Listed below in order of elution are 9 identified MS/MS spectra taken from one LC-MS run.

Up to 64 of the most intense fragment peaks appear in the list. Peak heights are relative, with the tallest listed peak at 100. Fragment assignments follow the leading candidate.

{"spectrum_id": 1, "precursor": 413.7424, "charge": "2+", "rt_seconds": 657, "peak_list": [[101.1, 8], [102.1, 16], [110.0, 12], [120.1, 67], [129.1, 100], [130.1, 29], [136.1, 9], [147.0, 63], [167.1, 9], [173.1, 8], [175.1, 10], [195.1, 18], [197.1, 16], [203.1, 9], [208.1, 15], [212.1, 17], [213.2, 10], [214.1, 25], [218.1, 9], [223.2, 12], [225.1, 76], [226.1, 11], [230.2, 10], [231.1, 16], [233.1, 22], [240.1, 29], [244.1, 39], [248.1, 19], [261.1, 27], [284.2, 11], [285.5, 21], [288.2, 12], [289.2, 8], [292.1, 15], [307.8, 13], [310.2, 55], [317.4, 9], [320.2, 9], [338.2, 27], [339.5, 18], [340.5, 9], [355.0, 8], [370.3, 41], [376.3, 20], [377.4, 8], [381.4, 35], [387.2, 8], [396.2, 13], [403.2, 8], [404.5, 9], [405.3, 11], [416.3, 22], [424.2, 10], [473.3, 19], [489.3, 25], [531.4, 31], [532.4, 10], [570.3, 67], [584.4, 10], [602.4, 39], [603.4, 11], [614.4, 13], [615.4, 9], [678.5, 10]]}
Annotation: 147.0 -> y1 | 248.1 -> y2 | 376.3 -> y4 | 489.3 -> y5 | 602.4 -> y6 | 370.3 -> y7(2+) | 225.1 -> b2 | 338.2 -> b3 | 129.1 -> y1-H2O | 230.2 -> y2-H2O | 584.4 -> y6-H2O | 320.2 -> b3-H2O | 197.1 -> a2 | 310.2 -> a3 | 110.0 -> imm(H) | 603.4 -> y6 M+1
Shortlist:
- SHLIGATK (prob. 0.99)
Elemental formula: C36H63N11O11; From protein: Endo-1,4-beta-xylanase (Ccel_0750, B8I7X1); Protein positions: 255-262; Stretches of unproven order: G5-A6

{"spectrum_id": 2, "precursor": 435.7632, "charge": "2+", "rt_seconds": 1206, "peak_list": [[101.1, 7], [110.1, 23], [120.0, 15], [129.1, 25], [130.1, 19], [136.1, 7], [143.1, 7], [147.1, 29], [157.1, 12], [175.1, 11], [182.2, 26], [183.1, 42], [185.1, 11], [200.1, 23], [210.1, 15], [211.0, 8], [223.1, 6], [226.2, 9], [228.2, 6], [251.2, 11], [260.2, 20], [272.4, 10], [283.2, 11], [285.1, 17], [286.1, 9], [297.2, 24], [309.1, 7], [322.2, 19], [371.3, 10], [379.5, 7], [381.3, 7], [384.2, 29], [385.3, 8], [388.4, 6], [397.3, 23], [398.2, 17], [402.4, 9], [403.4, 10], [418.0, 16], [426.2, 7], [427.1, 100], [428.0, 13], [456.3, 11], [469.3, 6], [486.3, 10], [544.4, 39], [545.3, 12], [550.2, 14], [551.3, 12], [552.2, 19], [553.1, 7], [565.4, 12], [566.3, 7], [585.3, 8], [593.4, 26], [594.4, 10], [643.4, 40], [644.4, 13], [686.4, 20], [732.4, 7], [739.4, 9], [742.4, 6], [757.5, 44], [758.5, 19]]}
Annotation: 147.1 -> y1 | 260.2 -> y2 | 397.3 -> y3 | 544.4 -> y4 | 643.4 -> y5 | 322.2 -> y5(2+) | 742.4 -> y6 | 228.2 -> b2 | 129.1 -> y1-H2O | 210.1 -> b2-H2O | 309.1 -> b3-H2O | 456.3 -> b4-H2O | 593.4 -> b5-H2O | 101.1 -> a1 | 200.1 -> a2 | 427.1 -> precursor-H2O(2+) | 110.1 -> imm(H) | 120.0 -> imm(F) | 545.3 -> y4 M+1 | 644.4 -> y5 M+1
Shortlist:
- QVVFHIK (prob. 0.99)
Elemental formula: C42H67N11O9; From protein: Uncharacterized protein (Ccel_1342, B8I198); Protein positions: 22-28; Stretches of unproven order: none

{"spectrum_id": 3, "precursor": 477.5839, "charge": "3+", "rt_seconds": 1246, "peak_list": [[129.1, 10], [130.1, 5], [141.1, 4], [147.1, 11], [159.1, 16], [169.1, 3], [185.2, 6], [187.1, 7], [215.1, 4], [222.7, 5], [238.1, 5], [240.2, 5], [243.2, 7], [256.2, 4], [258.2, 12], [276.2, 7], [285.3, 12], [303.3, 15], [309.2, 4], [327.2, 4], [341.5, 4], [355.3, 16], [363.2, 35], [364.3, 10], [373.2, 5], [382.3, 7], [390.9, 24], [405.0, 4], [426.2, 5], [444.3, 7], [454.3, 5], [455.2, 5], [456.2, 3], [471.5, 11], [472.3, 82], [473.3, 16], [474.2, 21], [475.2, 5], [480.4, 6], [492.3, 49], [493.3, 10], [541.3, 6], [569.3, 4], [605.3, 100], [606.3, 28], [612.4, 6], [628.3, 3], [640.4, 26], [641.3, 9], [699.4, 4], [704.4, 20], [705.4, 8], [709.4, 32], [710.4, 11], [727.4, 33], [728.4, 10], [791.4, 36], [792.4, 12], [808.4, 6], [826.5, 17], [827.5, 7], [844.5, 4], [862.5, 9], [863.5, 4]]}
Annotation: 147.1 -> y1 | 276.2 -> y2 | 363.2 -> y3 | 492.3 -> y4 | 605.3 -> y5 | 303.3 -> y5(2+) | 704.4 -> y6 | 791.4 -> y7 | 862.5 -> y8 | 480.4 -> y9(2+) | 258.2 -> b2 | 373.2 -> b3 | 187.1 -> b3(2+) | 472.3 -> b4 | 569.3 -> b5 | 285.3 -> b5(2+) | 640.4 -> b6 | 727.4 -> b7 | 826.5 -> b8 | 129.1 -> y1-H2O | 474.2 -> y4-H2O | 844.5 -> y8-H2O | 240.2 -> b2-H2O | 454.3 -> b4-H2O | 709.4 -> b7-H2O | 808.4 -> b8-H2O | 444.3 -> a4 | 541.3 -> a5 | 355.3 -> b7-H2O(2+) or b3-H2O | 473.3 -> b4 M+1 | 493.3 -> y4 M+1 | 606.3 -> y5 M+1 | 641.3 -> b6 M+1 | 705.4 -> y6 M+1 | 710.4 -> b7-H2O M+1 | 728.4 -> b7 M+1 | 792.4 -> y7 M+1 | 827.5 -> b8 M+1 | 863.5 -> y8 M+1
Shortlist:
- KEDVPASVIESEK (prob. 0.99)
Elemental formula: C61H103N15O24; From protein: Elongation factor Ts (tsf, B8I6D3); Protein positions: 110-122; Stretches of unproven order: K1-E2

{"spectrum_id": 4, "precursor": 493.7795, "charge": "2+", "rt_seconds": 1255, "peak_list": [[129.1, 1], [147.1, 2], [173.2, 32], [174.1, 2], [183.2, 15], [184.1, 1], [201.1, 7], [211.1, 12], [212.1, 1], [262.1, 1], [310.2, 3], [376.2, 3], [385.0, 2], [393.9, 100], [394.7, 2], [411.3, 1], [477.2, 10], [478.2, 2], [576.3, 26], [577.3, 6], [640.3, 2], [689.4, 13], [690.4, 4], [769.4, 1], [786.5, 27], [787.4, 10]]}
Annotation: 147.1 -> y1 | 262.1 -> y2 | 376.2 -> y3 | 477.2 -> y4 | 576.3 -> y5 | 689.4 -> y6 | 786.5 -> y7 | 393.9 -> y7(2+) | 201.1 -> b2 | 411.3 -> b4 | 129.1 -> y1-H2O | 183.2 -> b2-H2O | 173.2 -> a2 | 478.2 -> y4 M+1 | 577.3 -> y5 M+1 | 690.4 -> y6 M+1 | 787.4 -> y7 M+1
Shortlist:
- SLPLVTNDK (prob. 0.99)
Elemental formula: C43H75N11O15; From protein: Extracellular solute-binding protein family 1 (Ccel_2112, B8I424); Protein positions: 153-161; Stretches of unproven order: S1-L2

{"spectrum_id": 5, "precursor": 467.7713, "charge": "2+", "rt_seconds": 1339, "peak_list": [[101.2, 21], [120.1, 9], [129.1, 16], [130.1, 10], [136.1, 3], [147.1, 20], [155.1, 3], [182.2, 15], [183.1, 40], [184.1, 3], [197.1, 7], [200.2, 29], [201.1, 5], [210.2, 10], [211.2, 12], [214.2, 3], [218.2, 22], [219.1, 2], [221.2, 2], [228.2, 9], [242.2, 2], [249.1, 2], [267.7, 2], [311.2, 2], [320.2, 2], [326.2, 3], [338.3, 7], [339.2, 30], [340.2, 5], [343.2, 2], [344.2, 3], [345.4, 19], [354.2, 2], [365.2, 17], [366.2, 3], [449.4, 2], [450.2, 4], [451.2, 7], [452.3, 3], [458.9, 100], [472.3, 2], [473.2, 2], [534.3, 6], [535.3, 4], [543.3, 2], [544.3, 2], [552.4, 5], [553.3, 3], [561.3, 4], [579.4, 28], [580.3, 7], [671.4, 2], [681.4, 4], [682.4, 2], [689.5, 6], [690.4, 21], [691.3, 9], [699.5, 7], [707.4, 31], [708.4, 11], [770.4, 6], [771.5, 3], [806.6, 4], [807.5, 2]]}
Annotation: 147.1 -> y1 | 218.2 -> y2 | 365.2 -> y3 | 579.4 -> y5 | 707.4 -> y6 | 354.2 -> y6(2+) | 806.6 -> y7 | 228.2 -> b2 | 129.1 -> y1-H2O | 561.3 -> y5-H2O | 690.4 -> y6-NH3 | 345.4 -> y6-H2O(2+) | 210.2 -> b2-H2O | 211.2 -> b2-NH3 | 338.3 -> b3-H2O | 339.2 -> b3-NH3 | 451.2 -> b4-H2O | 552.4 -> b5-H2O | 699.5 -> b6-H2O | 770.4 -> b7-H2O | 101.2 -> a1 | 200.2 -> a2 or y2-H2O | 458.9 -> precursor-H2O(2+) | 120.1 -> imm(F) | 366.2 -> y3 M+1 | 580.3 -> y5 M+1 | 691.3 -> y6-NH3 M+1 | 708.4 -> y6 M+1 | 807.5 -> y7 M+1
Shortlist:
- QVQITFAK (prob. 0.99)
Elemental formula: C43H71N11O12; From protein: SLH domain-containing protein (Ccel_3398, B8I1Q1); Protein positions: 240-247; Stretches of unproven order: I4-T5

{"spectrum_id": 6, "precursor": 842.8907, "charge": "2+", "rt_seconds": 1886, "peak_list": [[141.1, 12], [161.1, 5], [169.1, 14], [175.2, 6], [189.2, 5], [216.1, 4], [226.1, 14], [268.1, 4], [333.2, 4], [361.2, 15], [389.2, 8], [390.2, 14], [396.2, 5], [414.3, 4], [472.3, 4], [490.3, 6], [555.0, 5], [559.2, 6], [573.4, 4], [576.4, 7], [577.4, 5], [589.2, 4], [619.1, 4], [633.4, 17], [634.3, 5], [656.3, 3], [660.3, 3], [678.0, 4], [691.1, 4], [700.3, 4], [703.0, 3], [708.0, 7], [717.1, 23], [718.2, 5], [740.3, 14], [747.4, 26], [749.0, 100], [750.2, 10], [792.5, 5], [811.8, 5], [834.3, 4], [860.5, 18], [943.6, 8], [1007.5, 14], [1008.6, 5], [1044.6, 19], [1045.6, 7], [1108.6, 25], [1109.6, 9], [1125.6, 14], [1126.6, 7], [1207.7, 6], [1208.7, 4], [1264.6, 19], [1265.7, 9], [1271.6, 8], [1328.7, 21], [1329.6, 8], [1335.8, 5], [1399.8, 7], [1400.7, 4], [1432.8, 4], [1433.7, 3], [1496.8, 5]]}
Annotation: 175.2 -> y1 | 333.2 -> y3 | 390.2 -> y4 | 576.4 -> y5 | 633.4 -> y6 | 747.4 -> y7 | 860.5 -> y8 | 1007.5 -> y9 | 1108.6 -> y10 | 555.0 -> y10(2+) | 1271.6 -> y11 | 1328.7 -> y12 | 1399.8 -> y13 | 700.3 -> y13(2+) | 1496.8 -> y14 | 749.0 -> y14(2+) | 792.5 -> y15(2+) | 189.2 -> b2 | 414.3 -> b5 | 1109.6 -> b11 | 268.1 -> b3-H2O | 396.2 -> b5-H2O | 660.3 -> b7-H2O | 161.1 -> a2 | 634.3 -> y6 M+1 | 1008.6 -> y9 M+1 | 1329.6 -> y12 M+1 | 1400.7 -> y13 M+1
Shortlist:
- TSPAGYTM(+15.99)INGWGSAR (prob. 0.99)
Elemental formula: C72H109N21O24S; From protein: cellulase (Ccel_1648, B8I2K6); Protein positions: 399-414; Stretches of unproven order: S14-A15

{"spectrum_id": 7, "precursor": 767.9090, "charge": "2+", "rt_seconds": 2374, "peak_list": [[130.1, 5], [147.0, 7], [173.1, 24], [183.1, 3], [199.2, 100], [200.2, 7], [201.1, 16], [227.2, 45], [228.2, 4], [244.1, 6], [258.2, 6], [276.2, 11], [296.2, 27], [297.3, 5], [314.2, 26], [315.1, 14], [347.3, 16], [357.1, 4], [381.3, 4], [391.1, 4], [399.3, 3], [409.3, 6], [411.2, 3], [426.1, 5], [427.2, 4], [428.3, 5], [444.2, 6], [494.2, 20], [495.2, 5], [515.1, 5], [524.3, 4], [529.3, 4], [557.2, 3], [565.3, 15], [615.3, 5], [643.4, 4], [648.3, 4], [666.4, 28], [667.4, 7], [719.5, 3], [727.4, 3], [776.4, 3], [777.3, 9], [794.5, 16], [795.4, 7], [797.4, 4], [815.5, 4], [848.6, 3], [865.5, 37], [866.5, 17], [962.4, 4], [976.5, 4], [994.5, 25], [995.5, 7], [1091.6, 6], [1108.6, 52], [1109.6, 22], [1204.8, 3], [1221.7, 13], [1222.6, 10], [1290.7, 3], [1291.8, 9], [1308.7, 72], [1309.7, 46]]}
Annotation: 147.0 -> y1 | 276.2 -> y2 | 347.3 -> y3 | 494.2 -> y4 | 565.3 -> y5 | 666.4 -> y6 | 794.5 -> y7 | 865.5 -> y8 | 994.5 -> y9 | 1108.6 -> y10 | 1221.7 -> y11 | 1308.7 -> y12 | 227.2 -> b2 | 314.2 -> b3 | 130.1 -> y1-NH3 | 258.2 -> y2-H2O | 648.3 -> y6-H2O | 776.4 -> y7-H2O | 777.3 -> y7-NH3 | 976.5 -> y9-H2O | 1091.6 -> y10-NH3 | 1290.7 -> y12-H2O | 1291.8 -> y12-NH3 | 296.2 -> b3-H2O | 409.3 -> b4-H2O | 524.3 -> b5-NH3 | 199.2 -> a2 | 399.3 -> a4 | 495.2 -> y4 M+1 | 667.4 -> y6 M+1 | 795.4 -> y7 M+1 | 866.5 -> y8 M+1 | 995.5 -> y9 M+1 | 1109.6 -> y10 M+1 | 1222.6 -> y11 M+1 | 1309.7 -> y12 M+1
Shortlist:
- IISLNEAQTAFAEK (prob. 0.99)
Elemental formula: C68H111N17O23; From protein: Propeptide PepSY amd peptidase M4 (Ccel_1339, B8I195); Protein positions: 195-208; Stretches of unproven order: none

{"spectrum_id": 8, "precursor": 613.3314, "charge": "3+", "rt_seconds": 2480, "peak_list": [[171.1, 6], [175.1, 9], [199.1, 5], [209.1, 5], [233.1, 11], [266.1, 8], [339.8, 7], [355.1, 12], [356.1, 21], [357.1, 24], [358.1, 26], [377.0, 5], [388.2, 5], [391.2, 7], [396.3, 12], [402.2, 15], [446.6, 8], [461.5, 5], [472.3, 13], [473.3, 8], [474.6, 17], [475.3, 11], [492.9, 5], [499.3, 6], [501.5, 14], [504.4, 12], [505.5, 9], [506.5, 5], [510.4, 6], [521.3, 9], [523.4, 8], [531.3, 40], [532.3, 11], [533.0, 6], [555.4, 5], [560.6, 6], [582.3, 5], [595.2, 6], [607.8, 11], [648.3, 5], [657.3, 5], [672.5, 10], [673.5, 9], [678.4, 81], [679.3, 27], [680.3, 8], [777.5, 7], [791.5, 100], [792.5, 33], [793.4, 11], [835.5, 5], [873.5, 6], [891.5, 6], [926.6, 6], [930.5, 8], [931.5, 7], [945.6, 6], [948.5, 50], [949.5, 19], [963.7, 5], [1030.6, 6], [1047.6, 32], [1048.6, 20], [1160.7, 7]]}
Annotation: 175.1 -> y1 | 402.2 -> y3 | 531.3 -> y4 | 678.4 -> y5 | 339.8 -> y5(2+) | 791.5 -> y6 | 396.3 -> y6(2+) | 391.2 -> b3 | 504.4 -> b4 | 648.3 -> b6 | 777.5 -> b7 | 891.5 -> b8 | 948.5 -> b9 | 1047.6 -> b10 | 1160.7 -> b11 | 1030.6 -> b10-NH3 | 474.6 -> b9(2+) or y8(2+) | 930.5 -> b9-H2O or y8-NH3 | 532.3 -> y4 M+1 | 679.3 -> y5 M+1 | 792.5 -> y6 M+1 | 949.5 -> b9 M+1 | 1048.6 -> b10 M+1
Shortlist:
- KYVIGSENGVLFEQVR (prob. 0.99)
Elemental formula: C83H132N22O25; From protein: Adenylate cyclase (Ccel_2507, B8I670); Protein positions: 12-27; Stretches of unproven order: K1-V3, G5-S6, Q14-V15

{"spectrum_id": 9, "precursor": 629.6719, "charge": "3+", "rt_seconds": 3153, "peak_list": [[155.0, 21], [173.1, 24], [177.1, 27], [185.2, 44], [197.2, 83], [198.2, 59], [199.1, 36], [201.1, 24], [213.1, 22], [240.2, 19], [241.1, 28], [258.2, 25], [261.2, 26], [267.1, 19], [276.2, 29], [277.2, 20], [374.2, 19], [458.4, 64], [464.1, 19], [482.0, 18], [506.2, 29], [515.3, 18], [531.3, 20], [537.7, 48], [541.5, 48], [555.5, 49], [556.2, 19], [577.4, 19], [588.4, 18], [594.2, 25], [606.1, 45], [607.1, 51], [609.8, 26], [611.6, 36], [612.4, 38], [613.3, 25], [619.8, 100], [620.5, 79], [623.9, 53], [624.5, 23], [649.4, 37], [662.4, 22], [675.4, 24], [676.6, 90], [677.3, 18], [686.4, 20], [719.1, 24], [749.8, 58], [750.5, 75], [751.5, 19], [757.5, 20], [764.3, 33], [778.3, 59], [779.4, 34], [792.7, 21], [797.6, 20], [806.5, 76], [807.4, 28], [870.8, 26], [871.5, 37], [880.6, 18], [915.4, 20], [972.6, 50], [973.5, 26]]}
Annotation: 276.2 -> y2 | 649.4 -> y5 | 778.3 -> y6 | 915.4 -> y7 | 458.4 -> y7(2+) | 607.1 -> y10(2+) | 537.7 -> y13(3+) | 675.4 -> b5 | 972.6 -> b8 | 555.5 -> b9(2+) | 619.8 -> b10(2+) | 676.6 -> b11(2+) | 258.2 -> y2-H2O | 749.8 -> y12(2+) or b12(2+) | 870.8 -> y14(2+) or b14(2+) | 623.9 -> precursor-H2O(3+) | 779.4 -> y6 M+1 | 973.5 -> b8 M+1
Shortlist:
- FEIREPSLHEIFIEK (prob. 0.99)
Elemental formula: C88H135N21O25; From protein: ABC transporter related (Ccel_1177, B8I034); Protein positions: 279-293; Stretches of unproven order: F1-E2, I3-E5, P6-L8, F12-I13, E14-K15

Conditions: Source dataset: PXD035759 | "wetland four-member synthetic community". Sample details: organism: Ruminiclostridium cellulolyticum + Desulfovibrio vulgaris + Methanospirillum hungatei + Methanosaeta concilii; strain: H10 + Hildenborough + JF-1 + GP6; material: cells (quad-culture cell pellet); medium: modified VM medium with 10 g/L cellulose. Digestion: trypsin. Acquisition details: instrument LTQ Orbitrap Elite, fragmentation HCD. MS2 resolution: low (0.5 m/z tolerance).